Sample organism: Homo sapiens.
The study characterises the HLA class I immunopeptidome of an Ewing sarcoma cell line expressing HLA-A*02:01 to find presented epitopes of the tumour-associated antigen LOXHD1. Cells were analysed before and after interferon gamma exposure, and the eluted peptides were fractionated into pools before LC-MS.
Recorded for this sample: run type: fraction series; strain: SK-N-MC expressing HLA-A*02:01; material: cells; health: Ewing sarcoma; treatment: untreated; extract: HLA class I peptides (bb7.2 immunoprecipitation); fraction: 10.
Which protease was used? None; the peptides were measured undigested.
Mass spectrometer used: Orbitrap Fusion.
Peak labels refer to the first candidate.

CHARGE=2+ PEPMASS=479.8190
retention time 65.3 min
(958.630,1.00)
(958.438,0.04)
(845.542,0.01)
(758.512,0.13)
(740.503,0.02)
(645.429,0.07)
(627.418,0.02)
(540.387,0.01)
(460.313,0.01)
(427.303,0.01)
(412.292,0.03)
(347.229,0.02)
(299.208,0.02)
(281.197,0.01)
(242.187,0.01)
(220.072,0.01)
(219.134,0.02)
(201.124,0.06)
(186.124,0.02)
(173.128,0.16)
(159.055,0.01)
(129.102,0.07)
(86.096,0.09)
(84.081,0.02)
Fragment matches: 219.134 (y2 +SL), 347.229 (y3 +K), 460.313 (y4 +L), 645.429 (y6 +GK), 758.512 (y7 +L), 201.124 (b2 +SL), 740.503 (b7), 627.418 (y6-H2O), 173.128 (a2), 958.630 (prec), 299.208 (LGK internal), 412.292 (LLGK internal), 427.303 (GKLK internal), 84.081 (imm. K-NH3), 86.096 (imm. L/I)
Proposed sequence: SLLGKLKSL
Conf.: 99%
Chemical formula: C44H83N11O12
Calculated monoisotopic mass: 957.6223 Da
Organism: Homo sapiens
Observed mass: 957.623 Da